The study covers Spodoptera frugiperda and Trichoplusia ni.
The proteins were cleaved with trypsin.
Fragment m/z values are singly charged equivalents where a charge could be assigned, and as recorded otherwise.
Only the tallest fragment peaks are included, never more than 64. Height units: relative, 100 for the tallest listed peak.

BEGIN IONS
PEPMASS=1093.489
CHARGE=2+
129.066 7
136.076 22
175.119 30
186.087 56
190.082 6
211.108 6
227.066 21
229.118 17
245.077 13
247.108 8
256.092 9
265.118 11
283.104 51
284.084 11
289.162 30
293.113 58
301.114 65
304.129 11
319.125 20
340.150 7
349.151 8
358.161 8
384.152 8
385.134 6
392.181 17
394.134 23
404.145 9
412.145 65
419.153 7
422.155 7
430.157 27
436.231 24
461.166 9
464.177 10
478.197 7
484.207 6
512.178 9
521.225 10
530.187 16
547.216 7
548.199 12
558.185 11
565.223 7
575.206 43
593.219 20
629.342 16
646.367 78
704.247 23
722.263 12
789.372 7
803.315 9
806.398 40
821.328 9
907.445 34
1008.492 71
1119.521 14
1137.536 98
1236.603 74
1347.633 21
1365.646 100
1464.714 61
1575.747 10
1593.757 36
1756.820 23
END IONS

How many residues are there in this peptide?
18 amino acid residues.

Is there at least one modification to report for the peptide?
Yes, namely carbamidomethylation on C13.

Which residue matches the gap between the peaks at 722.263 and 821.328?
Peak-to-peak difference 99.065; matches valine (V), residue mass 99.068.

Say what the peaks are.
175.119  y1
289.162  y2
436.231  y3
646.367  y5
806.398  y6
907.445  y7
1008.492  y8
1137.536  y9
1236.603  y10
1365.646  y11
1464.714  y12
1593.757  y13
1756.820  y14
245.077  b2
430.157  b4
593.219  b5
722.263  b6
821.328  b7
629.342  y5-NH3
789.372  y6-NH3
1119.521  y9-H2O
1347.633  y11-H2O
1575.747  y13-H2O
227.066  b2-H2O
412.145  b4-H2O
575.206  b5-H2O
704.247  b6-H2O
803.315  b7-H2O
565.223  a5
186.087  GQ internal
211.108  EV-H2O internal
229.118  EV internal
265.118  YE-CO internal
293.113  YE internal
301.114  DGQ internal
340.150  EVE-H2O internal
349.151  GQY internal
358.161  EVE internal
392.181  YEV internal
464.177  DGQY internal
478.197  GQYE internal
521.225  YEVE internal
136.076  Y immonium

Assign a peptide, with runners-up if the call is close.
{"EDGQYEVEVETTC[Carbamidomethyl]PLFNR": 0.99}

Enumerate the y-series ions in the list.
y1, y2, y3, y5, y6, y7, y8, y9, y10, y11, y12, y13 and y14.